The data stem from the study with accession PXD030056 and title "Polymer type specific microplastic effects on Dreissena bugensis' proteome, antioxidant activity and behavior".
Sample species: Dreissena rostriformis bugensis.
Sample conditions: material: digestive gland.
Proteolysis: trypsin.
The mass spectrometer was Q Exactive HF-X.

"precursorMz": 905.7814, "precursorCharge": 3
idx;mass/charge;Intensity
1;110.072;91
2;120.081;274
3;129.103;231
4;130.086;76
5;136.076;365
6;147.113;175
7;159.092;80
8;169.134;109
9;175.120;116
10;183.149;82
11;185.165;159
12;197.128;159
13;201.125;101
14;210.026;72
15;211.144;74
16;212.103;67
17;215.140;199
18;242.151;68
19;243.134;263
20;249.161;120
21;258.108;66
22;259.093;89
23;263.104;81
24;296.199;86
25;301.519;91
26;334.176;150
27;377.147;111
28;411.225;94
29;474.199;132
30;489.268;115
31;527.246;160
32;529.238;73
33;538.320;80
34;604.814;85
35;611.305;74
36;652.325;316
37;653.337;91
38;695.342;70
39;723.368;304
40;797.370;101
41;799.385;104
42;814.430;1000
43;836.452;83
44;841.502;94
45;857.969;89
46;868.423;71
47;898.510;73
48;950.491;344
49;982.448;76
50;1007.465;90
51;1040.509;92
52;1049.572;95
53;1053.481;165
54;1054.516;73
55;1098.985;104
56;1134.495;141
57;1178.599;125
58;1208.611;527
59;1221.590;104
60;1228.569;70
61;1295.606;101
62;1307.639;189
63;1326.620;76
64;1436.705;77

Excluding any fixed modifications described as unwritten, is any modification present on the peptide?
No, nothing to report.

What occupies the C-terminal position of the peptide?
K (lysine).

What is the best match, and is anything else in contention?
LEPVVDEAADANAIEEVNLAYENVK [99%]

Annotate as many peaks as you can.
136.076 [Y immonium], 950.491 [y8], 652.325 [y5], 723.368 [y6], 243.134 [b2], 129.103 [y1-H2O], 215.140 [a2], 1307.639 [y11], 147.113 [y1], 1178.599 [y10], 489.268 [y4], 1295.606 [b13], 1049.572 [y9], 411.225 [internal PVVD], 296.199 [internal PVV], 836.452 [y7], 538.320 [b5], 130.086 [y1-NH3], 611.305 [internal PVVDEA], 258.108 [internal AAD]

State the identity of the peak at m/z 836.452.
The ion observed at m/z 836.452 is y7. It represents the last 7 residues (LAYENVK), charge 1+.

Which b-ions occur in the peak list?
b2, b5 and b13.